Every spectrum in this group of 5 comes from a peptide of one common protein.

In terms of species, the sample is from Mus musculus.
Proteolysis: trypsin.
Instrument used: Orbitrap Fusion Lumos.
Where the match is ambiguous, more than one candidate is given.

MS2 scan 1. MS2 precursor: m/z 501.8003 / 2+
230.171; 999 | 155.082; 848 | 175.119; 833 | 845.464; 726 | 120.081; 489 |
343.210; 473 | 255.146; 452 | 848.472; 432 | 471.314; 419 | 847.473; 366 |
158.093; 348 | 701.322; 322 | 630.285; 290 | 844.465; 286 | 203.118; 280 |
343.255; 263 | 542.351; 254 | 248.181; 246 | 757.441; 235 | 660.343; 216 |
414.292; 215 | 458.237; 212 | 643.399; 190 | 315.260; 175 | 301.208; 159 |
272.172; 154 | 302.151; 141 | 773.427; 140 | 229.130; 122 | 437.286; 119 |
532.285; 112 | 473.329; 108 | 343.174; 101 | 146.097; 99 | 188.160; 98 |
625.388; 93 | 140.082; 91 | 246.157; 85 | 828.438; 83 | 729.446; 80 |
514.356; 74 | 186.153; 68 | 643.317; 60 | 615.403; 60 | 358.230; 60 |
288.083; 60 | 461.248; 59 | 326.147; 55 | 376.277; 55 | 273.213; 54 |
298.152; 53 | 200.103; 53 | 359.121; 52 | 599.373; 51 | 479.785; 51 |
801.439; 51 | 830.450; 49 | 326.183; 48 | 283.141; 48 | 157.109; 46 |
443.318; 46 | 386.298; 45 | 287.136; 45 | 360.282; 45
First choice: (tmt)-LQATNAR
Probability correct: 99%
Peak assignments: y1-H2O = 157.109, y1-NH3 = 158.093, y1 = 175.119, y2-NH3 = 229.130, cleaved tag = 230.171, y2 = 246.157, internal-ATN = 287.136, a1 = 315.260, y3-NH3 = 343.174, b1 = 343.255, a2 = 443.318, y4 = 461.248, b2 = 471.314, a3 = 514.356, y5 = 532.285, b3 = 542.351, a4 = 615.403, b4-H2O = 625.388, y6-NH3 = 643.317, b4 = 643.399, y6 = 660.343, a5 = 729.446, b5 = 757.441

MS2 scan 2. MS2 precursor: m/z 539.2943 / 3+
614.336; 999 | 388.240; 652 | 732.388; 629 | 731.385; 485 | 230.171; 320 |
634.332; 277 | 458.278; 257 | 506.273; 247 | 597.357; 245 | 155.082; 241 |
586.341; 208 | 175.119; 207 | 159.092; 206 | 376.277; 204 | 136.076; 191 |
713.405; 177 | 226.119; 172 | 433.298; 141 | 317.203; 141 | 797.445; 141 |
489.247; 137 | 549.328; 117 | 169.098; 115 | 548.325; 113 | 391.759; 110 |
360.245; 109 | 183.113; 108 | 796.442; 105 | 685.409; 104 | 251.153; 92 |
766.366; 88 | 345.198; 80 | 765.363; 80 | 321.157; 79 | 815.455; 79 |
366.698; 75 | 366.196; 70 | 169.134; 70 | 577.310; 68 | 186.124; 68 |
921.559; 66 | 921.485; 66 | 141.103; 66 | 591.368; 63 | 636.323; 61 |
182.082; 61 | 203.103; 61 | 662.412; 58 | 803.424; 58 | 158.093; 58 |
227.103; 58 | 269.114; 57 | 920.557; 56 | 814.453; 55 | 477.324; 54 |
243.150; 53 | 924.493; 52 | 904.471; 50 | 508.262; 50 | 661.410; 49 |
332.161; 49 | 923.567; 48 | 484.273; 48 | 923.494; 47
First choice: (tmt)-SAPEVTAPGAPAYR
Probability correct: 99%
Peak assignments: immonium Y = 136.076, internal-AP-CO = 141.103, internal-PG = 155.082, y1-NH3 = 158.093, internal-AP = 169.098, y1 = 175.119, internal-APG = 226.119, internal-PE = 227.103, cleaved tag = 230.171, b1 = 317.203, y2-NH3 = 321.157, internal-PAY = 332.161, a2 = 360.245, y7++ = 366.196, b2 = 388.240, y4-NH3 = 489.247, y4 = 506.273, y5 = 577.310, a4 = 586.341, b4 = 614.336, y6 = 634.332, a5 = 685.409, b5 = 713.405, y7 = 731.385, b6-H2O = 796.442, b6 = 814.453

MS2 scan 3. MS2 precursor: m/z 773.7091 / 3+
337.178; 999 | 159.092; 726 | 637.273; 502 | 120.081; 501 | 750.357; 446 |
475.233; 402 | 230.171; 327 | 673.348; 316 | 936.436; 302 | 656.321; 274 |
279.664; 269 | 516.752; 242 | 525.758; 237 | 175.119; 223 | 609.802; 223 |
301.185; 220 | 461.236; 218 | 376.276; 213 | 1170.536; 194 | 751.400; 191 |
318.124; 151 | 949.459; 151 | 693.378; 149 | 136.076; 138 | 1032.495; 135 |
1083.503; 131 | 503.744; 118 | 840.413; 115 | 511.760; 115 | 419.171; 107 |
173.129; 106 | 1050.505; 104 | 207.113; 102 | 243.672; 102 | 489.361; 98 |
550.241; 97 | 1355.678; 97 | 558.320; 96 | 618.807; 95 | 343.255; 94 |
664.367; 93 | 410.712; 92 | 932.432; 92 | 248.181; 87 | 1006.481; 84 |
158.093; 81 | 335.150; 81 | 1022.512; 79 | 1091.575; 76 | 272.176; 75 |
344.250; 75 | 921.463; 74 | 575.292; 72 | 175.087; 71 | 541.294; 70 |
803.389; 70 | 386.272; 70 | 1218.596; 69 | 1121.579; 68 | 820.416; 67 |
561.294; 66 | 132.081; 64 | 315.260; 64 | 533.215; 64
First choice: (tmt)-RGDDFETVSFWLSNTC(cam)R
Probability correct: 99%
Peak assignments: immonium F = 120.081, y1-NH3 = 158.093, immonium W = 159.092, y1 = 175.119, cleaved tag = 230.171, b3++ = 279.664, y2-NH3 = 318.124, y2 = 335.150, b4++ = 337.178, b1 = 386.272, b5++ = 410.712, y3-NH3 = 419.171, b6++ = 475.233, b7-H2O++ = 516.752, b7++ = 525.758, y4-NH3 = 533.215, b3-NH3 = 541.294, y4 = 550.241, b3 = 558.320, b8++ = 575.292, b9-H2O++ = 609.802, b9++ = 618.807, y5 = 637.273, b4-NH3 = 656.321, b4 = 673.348, y6 = 750.357, b5-NH3 = 803.389, b5 = 820.416, a6 = 921.463, b6-NH3 = 932.432, y7 = 936.436, b6 = 949.459, a7 = 1022.512, b7-H2O = 1032.495, b7 = 1050.505, y8 = 1083.503, y9 = 1170.536, b9-H2O = 1218.596

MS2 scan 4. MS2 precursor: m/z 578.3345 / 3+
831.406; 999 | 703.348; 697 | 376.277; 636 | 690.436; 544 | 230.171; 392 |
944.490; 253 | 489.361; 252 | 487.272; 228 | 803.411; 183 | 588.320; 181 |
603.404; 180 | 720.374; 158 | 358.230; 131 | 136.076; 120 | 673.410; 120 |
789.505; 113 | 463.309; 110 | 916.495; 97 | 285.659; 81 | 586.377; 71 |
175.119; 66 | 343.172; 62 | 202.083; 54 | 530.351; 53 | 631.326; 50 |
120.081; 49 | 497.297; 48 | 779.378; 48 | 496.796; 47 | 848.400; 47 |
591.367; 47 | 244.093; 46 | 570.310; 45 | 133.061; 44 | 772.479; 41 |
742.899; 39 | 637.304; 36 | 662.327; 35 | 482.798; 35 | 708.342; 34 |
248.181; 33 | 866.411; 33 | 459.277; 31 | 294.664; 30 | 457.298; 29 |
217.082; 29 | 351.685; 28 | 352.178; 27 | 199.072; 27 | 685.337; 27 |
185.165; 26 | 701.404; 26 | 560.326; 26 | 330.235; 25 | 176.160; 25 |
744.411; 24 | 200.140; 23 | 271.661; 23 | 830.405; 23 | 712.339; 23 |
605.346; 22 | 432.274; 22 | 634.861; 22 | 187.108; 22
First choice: (tmt)-QETDQLVSNLK(tmt)
Probability correct: 99%
Peak assignments: internal-VS = 187.108, internal-TD-H2O = 199.072, internal-SN = 202.083, internal-TD = 217.082, cleaved tag = 230.171, internal-DQ = 244.093, a1 = 330.235, b1 = 358.230, y1 = 376.277, a2 = 459.277, b2 = 487.272, y2 = 489.361, a3 = 560.326, b3-H2O = 570.310, y3-NH3 = 586.377, b3 = 588.320, y3 = 603.404, y4-NH3 = 673.410, b4-H2O = 685.337, y4 = 690.436, b4 = 703.348, y5-NH3 = 772.479, y5 = 789.505, a5 = 803.411, b5 = 831.406, a6 = 916.495, b6 = 944.490
Apparently also in the isolation window: (tmt)-YDEAASYIQSK(tmt), charge 3, m/z 578.31; its peaks: y2 = 463.309, y3 = 591.367, b3 = 637.304, b4 = 708.342, b5 = 779.378, b6 = 866.411

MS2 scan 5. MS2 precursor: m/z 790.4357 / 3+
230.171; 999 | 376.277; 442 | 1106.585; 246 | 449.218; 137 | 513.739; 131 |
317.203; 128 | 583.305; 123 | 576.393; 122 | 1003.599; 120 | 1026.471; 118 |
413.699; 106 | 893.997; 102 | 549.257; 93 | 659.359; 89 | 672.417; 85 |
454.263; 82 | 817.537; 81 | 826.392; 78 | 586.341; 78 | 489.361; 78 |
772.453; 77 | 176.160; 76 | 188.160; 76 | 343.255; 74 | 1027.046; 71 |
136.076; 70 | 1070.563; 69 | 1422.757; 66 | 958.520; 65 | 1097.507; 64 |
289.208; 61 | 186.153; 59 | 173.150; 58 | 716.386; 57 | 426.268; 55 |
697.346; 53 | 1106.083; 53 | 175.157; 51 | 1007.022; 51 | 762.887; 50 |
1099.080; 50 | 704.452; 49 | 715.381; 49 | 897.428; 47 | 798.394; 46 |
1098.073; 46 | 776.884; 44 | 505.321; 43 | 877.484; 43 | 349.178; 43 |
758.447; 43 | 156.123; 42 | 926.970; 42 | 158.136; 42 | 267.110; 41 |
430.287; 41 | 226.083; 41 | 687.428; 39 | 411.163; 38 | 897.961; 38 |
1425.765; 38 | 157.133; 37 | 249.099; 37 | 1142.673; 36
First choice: (tmt)-SHENEAEALRGEIQSLK(tmt)
Probability correct: 99%
Peak assignments: cleaved tag = 230.171, internal-HE-H2O = 249.099, internal-HE = 267.110, a1 = 289.208, b1 = 317.203, b4++ = 349.178, y1 = 376.277, b5++ = 413.699, a2 = 426.268, b6++ = 449.218, b2 = 454.263, y2 = 489.361, b7++ = 513.739, b8++ = 549.257, y3 = 576.393, b3 = 583.305, y10++ = 672.417, y4-NH3 = 687.428, b4 = 697.346, y4 = 704.452, y12++ = 772.453, b12++ = 776.884, a5 = 798.394, y5 = 817.537, b5 = 826.392, y14++ = 893.997, b6 = 897.428, y15++ = 958.520, y7 = 1003.599, b7 = 1026.471, y16++ = 1027.046, b8 = 1097.507, y8-NH3 = 1142.673

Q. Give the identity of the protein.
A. Unconventional myosin-Va (Myo5a, Q99104).